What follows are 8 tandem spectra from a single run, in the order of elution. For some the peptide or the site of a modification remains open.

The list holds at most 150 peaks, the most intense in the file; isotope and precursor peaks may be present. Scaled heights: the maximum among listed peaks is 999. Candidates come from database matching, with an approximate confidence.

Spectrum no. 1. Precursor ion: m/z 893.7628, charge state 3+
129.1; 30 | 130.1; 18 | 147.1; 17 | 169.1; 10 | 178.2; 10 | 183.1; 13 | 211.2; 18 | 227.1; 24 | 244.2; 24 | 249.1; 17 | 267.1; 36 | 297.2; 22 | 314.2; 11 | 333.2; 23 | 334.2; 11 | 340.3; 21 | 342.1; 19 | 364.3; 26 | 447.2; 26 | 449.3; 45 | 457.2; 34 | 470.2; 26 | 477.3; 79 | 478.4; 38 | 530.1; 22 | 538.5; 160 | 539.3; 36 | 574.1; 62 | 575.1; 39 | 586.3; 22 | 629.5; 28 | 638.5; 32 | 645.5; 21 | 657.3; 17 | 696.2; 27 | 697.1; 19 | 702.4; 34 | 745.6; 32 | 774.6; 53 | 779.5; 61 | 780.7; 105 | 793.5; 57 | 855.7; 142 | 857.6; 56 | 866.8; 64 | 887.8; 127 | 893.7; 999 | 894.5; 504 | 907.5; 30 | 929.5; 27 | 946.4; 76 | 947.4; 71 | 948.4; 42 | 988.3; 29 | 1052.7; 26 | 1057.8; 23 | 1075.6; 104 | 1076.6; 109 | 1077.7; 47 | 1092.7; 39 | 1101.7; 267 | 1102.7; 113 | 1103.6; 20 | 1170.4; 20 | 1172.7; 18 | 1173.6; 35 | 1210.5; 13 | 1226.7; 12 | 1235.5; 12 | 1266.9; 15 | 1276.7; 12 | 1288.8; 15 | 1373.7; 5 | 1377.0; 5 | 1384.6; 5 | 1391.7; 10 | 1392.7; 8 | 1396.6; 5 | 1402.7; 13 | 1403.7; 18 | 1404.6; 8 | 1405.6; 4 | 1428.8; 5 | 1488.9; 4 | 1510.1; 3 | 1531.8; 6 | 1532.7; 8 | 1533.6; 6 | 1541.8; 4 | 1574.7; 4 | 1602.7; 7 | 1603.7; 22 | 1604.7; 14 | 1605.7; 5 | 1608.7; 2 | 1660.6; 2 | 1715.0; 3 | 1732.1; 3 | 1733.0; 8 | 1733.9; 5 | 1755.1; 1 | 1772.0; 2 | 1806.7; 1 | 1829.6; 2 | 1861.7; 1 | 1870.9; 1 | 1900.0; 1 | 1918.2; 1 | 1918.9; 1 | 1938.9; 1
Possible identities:
- LPEHPEGGEPEDDEAPAKGKFNWK selected as M+2, probability 85%
- LPEHPEGGEPEDDEAPAKGKFN(deam)WK selected as M+1, probability 10%
Either deamidation, or the instrument picked a heavier isotope.
Share of listed intensity explained: 25%
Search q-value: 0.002
Measured neutral mass: 2678.267 Da (M+2 peak)
Peak annotations (best match): 129.1 = y1-H2O, 147.1 = y1, 183.1 = a2, 211.2 = b2, 333.2 = y2, 340.3 = b3, 447.2 = y3, 449.3 = a4, 477.3 = b4, 538.5 = y9^2, 574.1 = y10^2, 638.5 = y11^2, 779.5 = y6, 855.7 = y23^3, 857.6 = y15-H2O^2, 866.8 = y15^2, 907.5 = y7, 946.4 = b9, 988.3 = y18^2, 1052.7 = y19^2, 1075.6 = y9, 1172.7 = b11, 1402.7 = b13, 1531.8 = b14, 1602.7 = b15

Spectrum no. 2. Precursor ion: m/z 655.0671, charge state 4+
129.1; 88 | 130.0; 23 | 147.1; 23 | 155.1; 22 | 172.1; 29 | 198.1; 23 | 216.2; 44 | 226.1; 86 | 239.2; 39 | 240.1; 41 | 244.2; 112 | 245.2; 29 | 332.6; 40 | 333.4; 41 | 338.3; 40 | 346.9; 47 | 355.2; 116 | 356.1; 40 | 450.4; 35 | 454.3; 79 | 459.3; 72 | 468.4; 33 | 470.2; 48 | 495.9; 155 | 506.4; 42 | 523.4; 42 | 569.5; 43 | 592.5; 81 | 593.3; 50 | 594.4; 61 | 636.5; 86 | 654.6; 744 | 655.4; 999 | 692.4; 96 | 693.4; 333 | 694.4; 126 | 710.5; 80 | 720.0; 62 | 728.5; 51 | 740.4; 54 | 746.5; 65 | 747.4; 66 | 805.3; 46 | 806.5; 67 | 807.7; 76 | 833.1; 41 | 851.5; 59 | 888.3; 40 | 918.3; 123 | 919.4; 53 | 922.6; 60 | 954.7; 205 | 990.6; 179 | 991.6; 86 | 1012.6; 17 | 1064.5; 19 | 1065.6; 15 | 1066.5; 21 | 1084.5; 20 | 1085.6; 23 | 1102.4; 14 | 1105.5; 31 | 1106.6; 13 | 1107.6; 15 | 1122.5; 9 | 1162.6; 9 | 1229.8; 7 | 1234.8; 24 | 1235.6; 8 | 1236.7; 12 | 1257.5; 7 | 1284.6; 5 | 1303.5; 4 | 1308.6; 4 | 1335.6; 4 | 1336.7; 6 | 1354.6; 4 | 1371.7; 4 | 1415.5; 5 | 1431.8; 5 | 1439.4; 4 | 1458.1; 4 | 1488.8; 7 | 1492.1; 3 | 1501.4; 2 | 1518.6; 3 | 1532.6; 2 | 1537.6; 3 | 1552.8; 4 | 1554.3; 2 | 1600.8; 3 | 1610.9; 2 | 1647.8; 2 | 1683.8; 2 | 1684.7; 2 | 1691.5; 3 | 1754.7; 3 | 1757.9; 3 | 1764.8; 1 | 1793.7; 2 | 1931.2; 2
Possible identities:
- QKPQEVPQEN(deam)GM(ox)EDPSISFSKPK, probability 75%
- QKPQEVPQ(deam)ENGM(ox)EDPSISFSKPK, probability 20%
Too few site-determining ions to place the modification firmly.
Measured neutral mass: 2616.239 Da
Peak annotations (best match): 129.1 = b2^2 or y1-H2O, 147.1 = y1, 226.1 = y2-H2O, 239.2 = b2-H2O, 240.1 = b2-NH3, 244.2 = y2, 454.3 = a4, 459.3 = y4, 468.4 = b8^2, 495.9 = y9^2, 594.4 = b5-NH3, 692.4 = b12^2 or b6-H2O, 693.4 = y6, 694.4 = y6 iso1, 710.5 = b6, 720.0 = y13^2, 805.3 = b14-H2O^2, 806.5 = y7, 833.1 = y15-H2O^2, 954.7 = y17^2, 990.6 = y9, 991.6 = y9 iso1, 1064.5 = b9, 1065.6 = b9 iso1, 1105.5 = y10, 1106.6 = y10 iso1, 1162.6 = b10-NH3, 1234.8 = y11, 1235.6 = y11 iso1

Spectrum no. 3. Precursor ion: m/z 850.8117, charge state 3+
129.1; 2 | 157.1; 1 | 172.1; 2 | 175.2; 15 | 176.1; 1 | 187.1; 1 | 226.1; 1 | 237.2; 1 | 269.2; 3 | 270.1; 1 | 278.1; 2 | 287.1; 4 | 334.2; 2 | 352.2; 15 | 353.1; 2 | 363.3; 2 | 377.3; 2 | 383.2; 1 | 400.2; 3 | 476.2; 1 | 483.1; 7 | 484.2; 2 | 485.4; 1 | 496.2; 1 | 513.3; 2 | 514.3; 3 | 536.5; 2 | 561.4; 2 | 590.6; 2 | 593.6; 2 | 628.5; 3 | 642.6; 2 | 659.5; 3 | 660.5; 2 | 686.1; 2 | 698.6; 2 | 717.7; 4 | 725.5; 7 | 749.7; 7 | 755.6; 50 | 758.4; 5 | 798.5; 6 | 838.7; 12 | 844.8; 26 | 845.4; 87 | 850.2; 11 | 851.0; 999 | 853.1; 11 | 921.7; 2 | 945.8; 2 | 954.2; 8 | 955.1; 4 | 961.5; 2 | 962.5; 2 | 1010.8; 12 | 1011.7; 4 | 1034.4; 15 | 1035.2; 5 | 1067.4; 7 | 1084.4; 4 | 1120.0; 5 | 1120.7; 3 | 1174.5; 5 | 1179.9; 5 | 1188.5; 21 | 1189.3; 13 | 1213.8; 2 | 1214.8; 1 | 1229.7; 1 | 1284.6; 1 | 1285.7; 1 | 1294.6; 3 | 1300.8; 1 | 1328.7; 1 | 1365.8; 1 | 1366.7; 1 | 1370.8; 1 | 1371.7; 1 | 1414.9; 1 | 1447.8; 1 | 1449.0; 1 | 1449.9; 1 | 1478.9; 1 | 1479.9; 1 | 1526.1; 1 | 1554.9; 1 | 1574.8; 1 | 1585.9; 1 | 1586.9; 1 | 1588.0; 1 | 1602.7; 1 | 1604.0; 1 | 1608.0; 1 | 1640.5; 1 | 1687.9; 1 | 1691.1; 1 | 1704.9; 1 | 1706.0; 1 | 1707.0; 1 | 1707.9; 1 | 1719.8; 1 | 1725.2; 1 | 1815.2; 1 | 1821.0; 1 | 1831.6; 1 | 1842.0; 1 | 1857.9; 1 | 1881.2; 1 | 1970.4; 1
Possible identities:
- NGDILLLNRQPTLHRPSIQAHR selected as M+1, probability 99%
Share of listed intensity explained: 10%
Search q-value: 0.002
Measured neutral mass: 2549.413 Da (M+1 peak)
Peak annotations: 172.1 = b2, 175.2 = y1, 269.2 = b3-H2O, 287.1 = b3, 400.2 = b4, 483.1 = y8^2, 513.3 = b5, 659.5 = b12-H2O^2, 755.6 = y19^3, 844.8 = precursor-H2O^3, 1120.0 = b20^2, 1120.7 = b10-NH3, 1188.5 = b21^2

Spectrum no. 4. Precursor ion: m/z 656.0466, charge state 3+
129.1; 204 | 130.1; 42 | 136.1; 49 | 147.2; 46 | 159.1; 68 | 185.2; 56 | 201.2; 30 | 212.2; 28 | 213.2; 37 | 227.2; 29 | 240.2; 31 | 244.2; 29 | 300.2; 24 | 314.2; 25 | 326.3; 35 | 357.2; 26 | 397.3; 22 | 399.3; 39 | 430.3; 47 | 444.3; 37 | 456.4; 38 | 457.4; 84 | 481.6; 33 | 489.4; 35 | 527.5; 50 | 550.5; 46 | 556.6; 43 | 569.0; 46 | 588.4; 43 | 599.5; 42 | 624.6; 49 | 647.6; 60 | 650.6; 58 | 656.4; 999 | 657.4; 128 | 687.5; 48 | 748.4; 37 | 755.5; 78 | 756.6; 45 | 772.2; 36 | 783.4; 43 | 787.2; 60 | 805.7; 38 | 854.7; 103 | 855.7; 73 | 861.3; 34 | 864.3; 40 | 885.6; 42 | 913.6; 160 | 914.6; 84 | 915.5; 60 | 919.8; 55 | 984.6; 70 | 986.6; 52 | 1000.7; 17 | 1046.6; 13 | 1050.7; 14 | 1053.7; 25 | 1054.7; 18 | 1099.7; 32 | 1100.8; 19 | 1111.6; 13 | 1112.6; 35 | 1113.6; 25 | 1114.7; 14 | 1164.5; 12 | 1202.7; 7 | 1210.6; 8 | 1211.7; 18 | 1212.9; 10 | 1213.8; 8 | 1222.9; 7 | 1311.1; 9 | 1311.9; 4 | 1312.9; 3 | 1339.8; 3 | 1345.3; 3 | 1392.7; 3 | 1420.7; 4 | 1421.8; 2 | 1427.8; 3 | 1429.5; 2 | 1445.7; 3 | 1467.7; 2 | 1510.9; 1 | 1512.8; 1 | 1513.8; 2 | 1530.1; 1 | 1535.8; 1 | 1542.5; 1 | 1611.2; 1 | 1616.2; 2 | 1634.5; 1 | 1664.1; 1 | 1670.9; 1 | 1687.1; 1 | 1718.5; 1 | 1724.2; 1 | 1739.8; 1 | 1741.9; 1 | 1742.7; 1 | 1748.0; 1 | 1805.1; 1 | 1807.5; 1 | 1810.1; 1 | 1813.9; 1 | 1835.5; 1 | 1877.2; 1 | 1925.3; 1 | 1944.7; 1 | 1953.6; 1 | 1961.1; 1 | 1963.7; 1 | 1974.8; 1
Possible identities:
- KEVVAEVVKAPQ(deam)VVAEAAK, probability 98%
Share of listed intensity explained: 34%
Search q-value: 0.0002
Measured neutral mass: 1965.118 Da
Peak annotations: 129.1 = y1-H2O, 147.2 = y1, 201.2 = y2-NH3, 240.2 = b2-H2O, 357.2 = b3, 456.4 = b4, 457.4 = y9^2, 489.4 = y5, 588.4 = y6, 687.5 = y7, 755.5 = b7, 756.6 = b7 iso1, 805.7 = y16^2, 854.7 = b8, 855.7 = b8 iso1, 913.6 = y9, 914.6 = y9 iso1, 919.8 = y18^2, 984.6 = y10, 1053.7 = b10, 1054.7 = b10 iso1, 1112.6 = y11, 1113.6 = y11 iso1, 1211.7 = y12, 1212.9 = y12 iso1, 1510.9 = y15

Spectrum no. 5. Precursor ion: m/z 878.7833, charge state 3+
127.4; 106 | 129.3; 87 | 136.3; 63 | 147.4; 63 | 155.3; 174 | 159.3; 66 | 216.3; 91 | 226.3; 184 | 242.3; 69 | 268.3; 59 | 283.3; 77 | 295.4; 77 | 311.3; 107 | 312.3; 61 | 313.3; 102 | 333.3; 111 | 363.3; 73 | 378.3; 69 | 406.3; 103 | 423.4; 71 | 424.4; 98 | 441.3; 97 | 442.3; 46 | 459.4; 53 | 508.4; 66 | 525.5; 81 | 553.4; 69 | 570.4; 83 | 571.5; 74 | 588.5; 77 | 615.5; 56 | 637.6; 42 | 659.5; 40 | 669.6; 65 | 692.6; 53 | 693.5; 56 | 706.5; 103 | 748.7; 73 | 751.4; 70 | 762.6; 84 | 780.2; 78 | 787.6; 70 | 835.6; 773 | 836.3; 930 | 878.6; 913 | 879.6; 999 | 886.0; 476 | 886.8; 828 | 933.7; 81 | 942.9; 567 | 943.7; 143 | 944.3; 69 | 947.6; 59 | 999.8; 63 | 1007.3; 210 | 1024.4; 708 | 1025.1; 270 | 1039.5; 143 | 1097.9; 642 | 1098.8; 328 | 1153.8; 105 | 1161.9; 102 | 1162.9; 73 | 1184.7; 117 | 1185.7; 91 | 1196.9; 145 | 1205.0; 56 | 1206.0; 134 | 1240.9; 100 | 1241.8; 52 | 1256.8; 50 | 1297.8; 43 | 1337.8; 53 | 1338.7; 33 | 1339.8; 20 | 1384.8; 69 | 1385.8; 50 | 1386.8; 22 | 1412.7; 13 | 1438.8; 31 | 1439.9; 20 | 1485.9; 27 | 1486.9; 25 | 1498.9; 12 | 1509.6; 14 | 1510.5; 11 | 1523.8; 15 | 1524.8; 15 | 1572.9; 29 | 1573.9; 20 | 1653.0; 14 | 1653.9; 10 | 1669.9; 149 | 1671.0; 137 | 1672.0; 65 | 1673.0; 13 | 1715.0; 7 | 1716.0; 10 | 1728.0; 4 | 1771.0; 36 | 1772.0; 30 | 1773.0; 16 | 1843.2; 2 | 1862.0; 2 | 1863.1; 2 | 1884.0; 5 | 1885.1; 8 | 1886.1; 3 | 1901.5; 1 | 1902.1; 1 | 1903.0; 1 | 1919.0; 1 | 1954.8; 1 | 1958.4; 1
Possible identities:
- GPASQFYITPSTSLSPR(me)QSGPQWK, probability 80%
- anything else, probability 20%
Measured neutral mass: 2633.328 Da
Peak annotations: 127.4 = a2, 129.3 = y1-H2O, 136.3 = Imm-Y, 147.4 = y1, 155.3 = b2, 159.3 = Imm-W, 226.3 = b3, 295.4 = b4-H2O, 313.3 = b4, 333.3 = y2, 423.4 = b5-H2O, 424.4 = b5-NH3, 441.3 = b5, 570.4 = b6-H2O, 588.5 = b6, 615.5 = y5, 669.6 = b13^2, 751.4 = b7, 835.6 = y15^2, 886.0 = y16^2, 933.7 = y17-H2O^2, 942.9 = y17^2, 947.6 = b9-H2O, 1024.4 = y18^2, 1097.9 = y19^2 or y9, 1161.9 = y20^2, 1184.7 = y10, 1185.7 = y10 iso1, 1240.9 = y22^2, 1297.8 = y11, 1337.8 = b13, 1338.7 = b13 iso1, 1384.8 = y12, 1385.8 = y12 iso1, 1485.9 = y13, 1486.9 = y13 iso1, 1572.9 = y14, 1573.9 = y14 iso1, 1669.9 = y15, 1671.0 = y15 iso1, 1771.0 = y16, 1772.0 = y16 iso1

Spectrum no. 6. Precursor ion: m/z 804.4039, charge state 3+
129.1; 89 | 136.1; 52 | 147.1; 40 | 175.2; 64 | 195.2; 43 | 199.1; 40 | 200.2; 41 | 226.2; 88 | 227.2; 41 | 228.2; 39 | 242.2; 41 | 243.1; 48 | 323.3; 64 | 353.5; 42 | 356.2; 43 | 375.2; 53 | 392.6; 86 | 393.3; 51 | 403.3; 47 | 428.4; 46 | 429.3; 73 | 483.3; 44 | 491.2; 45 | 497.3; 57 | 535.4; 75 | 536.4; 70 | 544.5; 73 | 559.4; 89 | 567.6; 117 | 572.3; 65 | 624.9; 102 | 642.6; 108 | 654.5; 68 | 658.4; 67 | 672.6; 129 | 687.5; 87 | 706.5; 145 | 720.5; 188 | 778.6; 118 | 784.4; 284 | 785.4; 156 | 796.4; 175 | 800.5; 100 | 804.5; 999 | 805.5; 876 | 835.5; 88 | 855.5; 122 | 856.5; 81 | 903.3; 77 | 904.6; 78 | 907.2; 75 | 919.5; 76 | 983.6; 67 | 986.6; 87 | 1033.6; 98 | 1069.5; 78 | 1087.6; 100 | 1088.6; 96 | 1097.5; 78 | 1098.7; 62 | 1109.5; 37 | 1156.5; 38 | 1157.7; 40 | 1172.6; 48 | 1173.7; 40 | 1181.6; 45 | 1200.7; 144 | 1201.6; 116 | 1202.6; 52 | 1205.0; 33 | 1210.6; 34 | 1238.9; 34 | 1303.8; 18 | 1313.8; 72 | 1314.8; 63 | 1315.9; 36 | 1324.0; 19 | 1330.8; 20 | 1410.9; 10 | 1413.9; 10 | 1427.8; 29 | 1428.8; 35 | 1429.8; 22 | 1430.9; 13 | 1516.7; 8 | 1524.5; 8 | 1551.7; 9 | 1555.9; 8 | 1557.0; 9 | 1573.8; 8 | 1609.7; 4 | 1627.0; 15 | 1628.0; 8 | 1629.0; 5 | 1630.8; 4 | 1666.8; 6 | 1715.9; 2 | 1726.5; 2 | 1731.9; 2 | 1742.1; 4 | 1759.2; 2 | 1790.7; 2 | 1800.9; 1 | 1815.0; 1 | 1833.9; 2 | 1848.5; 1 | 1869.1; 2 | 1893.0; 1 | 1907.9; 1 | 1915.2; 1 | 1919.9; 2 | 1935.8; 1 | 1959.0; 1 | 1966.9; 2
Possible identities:
- EFVRQYYTLLNQAPDM(ox)LHR selected as M+1, probability 99%
Share of listed intensity explained: 28%
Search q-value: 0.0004
Measured neutral mass: 2410.190 Da (M+1 peak)
Peak annotations: 136.1 = Imm-Y, 175.2 = y1, 428.4 = y7^2, 544.5 = b8^2, 572.3 = y4, 687.5 = y5, 778.6 = b12^2, 784.4 = y6, 785.4 = y6 iso1, 855.5 = y7, 856.5 = y7 iso1, 983.6 = y8, 986.6 = b7, 1069.5 = b8-H2O, 1087.6 = b8, 1097.5 = y9, 1098.7 = y9 iso1, 1109.5 = b18-H2O^2, 1200.7 = b9, 1201.6 = b9 iso1, 1210.6 = y10, 1313.8 = b10, 1314.8 = b10 iso1, 1324.0 = y11, 1410.9 = b11-NH3, 1427.8 = b11, 1555.9 = b12, 1557.0 = b12 iso1, 1627.0 = b13, 1628.0 = b13 iso1

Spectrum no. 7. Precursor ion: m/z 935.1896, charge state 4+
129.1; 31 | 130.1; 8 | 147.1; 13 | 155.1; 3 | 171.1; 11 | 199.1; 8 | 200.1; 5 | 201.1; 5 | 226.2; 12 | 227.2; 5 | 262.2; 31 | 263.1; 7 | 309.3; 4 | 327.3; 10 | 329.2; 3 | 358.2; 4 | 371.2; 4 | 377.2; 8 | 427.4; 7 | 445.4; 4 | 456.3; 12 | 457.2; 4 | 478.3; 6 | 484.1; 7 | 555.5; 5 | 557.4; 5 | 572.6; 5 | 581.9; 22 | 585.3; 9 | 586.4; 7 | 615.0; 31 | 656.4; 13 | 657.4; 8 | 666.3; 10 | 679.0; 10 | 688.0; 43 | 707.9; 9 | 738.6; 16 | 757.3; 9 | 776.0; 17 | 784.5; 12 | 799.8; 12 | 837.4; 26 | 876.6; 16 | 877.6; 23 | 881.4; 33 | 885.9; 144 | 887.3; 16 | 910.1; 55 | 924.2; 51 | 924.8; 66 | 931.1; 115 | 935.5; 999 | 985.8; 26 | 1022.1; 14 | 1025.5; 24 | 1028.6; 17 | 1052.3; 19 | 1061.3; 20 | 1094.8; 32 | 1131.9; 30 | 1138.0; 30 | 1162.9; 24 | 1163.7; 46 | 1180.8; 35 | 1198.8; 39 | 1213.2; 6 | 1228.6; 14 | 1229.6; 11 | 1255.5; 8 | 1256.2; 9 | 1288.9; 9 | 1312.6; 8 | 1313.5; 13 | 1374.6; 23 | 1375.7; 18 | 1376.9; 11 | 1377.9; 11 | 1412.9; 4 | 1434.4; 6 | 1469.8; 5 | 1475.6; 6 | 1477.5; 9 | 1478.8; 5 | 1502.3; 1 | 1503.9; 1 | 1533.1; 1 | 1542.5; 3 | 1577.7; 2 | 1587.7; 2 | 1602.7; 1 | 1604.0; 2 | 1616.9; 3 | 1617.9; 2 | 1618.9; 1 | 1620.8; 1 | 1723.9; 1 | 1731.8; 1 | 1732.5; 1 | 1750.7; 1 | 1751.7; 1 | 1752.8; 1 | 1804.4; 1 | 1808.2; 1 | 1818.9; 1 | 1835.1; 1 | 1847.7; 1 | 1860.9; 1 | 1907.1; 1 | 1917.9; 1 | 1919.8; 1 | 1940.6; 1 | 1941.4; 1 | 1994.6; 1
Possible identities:
- TPKEEAQSLEDLAGFKELFQTPDHTEESTTDDK selected as M+1, probability 65%
- TPKEEAQSLEDLAGFKELFQ(deam)TPDHTEESTTDDK, probability 25%
Either deamidation, or the instrument picked a heavier isotope.
Measured neutral mass: 3736.729 Da (M+1 peak)
Peak annotations (best match): 129.1 = y1-H2O, 147.1 = y1, 171.1 = a2, 199.1 = b2, 262.2 = y2, 309.3 = b3-H2O, 327.3 = b3, 377.2 = y3, 456.3 = b4, 457.2 = b4 iso1, 478.3 = y4, 581.9 = y10^2, 585.3 = b5, 615.0 = b11^2, 656.4 = b6, 666.3 = y6, 688.0 = y12^2, 707.9 = y18^3, 738.6 = y13^2, 776.0 = y20^3, 784.5 = b7, 837.4 = y22^3, 924.8 = y8, 1025.5 = y9, 1061.3 = y18^2, 1094.8 = y29^3, 1131.9 = b20^2, 1138.0 = y30^3, 1198.8 = y21^2, 1228.6 = b11, 1229.6 = b11 iso1, 1312.6 = y23^2, 1374.6 = y12, 1375.7 = y12 iso1, 1412.9 = b13, 1469.8 = b14, 1475.6 = y13, 1477.5 = y26^2, 1616.9 = b15, 1617.9 = b15 iso1

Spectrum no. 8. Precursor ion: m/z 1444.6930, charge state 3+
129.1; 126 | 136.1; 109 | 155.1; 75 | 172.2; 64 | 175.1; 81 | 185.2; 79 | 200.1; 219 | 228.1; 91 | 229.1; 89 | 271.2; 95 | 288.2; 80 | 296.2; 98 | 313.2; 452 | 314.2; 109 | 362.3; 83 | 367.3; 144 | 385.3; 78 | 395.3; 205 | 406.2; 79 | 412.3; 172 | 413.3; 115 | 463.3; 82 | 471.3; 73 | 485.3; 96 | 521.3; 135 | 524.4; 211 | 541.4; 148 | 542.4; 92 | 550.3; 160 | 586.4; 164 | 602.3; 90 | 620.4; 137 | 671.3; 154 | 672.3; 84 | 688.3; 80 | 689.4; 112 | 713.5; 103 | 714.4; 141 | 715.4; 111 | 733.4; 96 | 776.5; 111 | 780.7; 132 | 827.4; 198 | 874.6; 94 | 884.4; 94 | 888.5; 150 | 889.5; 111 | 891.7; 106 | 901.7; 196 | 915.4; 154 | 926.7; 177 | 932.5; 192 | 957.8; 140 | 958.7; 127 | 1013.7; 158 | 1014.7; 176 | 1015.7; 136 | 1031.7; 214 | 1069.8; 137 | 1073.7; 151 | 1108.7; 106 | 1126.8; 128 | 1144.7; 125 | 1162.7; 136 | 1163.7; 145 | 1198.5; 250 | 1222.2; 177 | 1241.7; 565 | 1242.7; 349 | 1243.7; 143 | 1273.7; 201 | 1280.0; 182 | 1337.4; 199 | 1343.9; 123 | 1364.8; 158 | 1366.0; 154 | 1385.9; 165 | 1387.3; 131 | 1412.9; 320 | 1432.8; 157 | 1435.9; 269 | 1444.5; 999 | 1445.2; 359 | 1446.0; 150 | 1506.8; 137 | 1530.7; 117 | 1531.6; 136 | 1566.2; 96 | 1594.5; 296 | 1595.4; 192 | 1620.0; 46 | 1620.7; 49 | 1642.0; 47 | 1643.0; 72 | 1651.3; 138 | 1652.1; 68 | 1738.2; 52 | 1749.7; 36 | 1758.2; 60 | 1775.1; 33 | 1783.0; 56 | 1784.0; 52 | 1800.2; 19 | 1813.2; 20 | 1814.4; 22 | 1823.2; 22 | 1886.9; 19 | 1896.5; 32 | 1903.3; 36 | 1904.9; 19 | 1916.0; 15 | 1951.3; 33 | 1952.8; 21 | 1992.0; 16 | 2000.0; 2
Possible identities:
- QALVEFEDVLGACNAVN(deam)YAADNQIYIAGHPAFVNYSTSQK, probability 35%
- QALVEFEDVLGACNAVNYAADN(deam)QIYIAGHPAFVNYSTSQK, probability 30%
- QALVEFEDVLGACNAVNYAADNQ(deam)IYIAGHPAFVNYSTSQK, probability 20%
Too few site-determining ions to place the modification firmly.
Measured neutral mass: 4331.057 Da
Peak annotations (best match): 129.1 = y1-H2O, 136.1 = Imm-Y, 172.2 = a2, 200.1 = b2, 296.2 = b3-NH3, 313.2 = b3, 362.3 = y3, 395.3 = b4-NH3, 412.3 = b4, 463.3 = y4, 524.4 = b5-NH3, 541.4 = b5, 550.3 = y5, 671.3 = b6-NH3, 672.3 = b6-NH3 iso1, 713.5 = y6, 827.4 = y7, 915.4 = b8-NH3, 926.7 = y8, 932.5 = b8, 1031.7 = b20-H2O^2 or b9, 1069.8 = y19^2, 1073.7 = y9, 1144.7 = b10 or y10, 1162.7 = y21^2, 1198.5 = y22^2, 1241.7 = y11, 1242.7 = y11 iso1, 1280.0 = y23^2, 1337.4 = y24^2, 1435.9 = y13, 1506.8 = y14, 1530.7 = y28^2, 1566.2 = y29^2, 1620.0 = y15, 1651.3 = y31^2, 1775.1 = b17, 1783.0 = y16, 1784.0 = y16 iso1, 1823.2 = y34^2, 1896.5 = y35^2, 1992.0 = b19-NH3

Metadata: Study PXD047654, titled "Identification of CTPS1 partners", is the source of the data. The sample material stems from Homo sapiens. The study asks which proteins associate with the CTP synthetase CTPS1. GFP-tagged CTPS1 or GFP alone was stably expressed in CTPS1-knockout HEK293T cells and pulled down with anti-GFP beads for interactor identification by LC-MS/MS, with four independent samples per bait. Sample details: strain: HEK293T; material: cells; extract: GFP-Trap immunoprecipitate, on-bead tryptic digest. Digestion: trypsin. MS2 spectra: HCD, acquired on Orbitrap Fusion. MS2 resolution: low (0.5 m/z tolerance).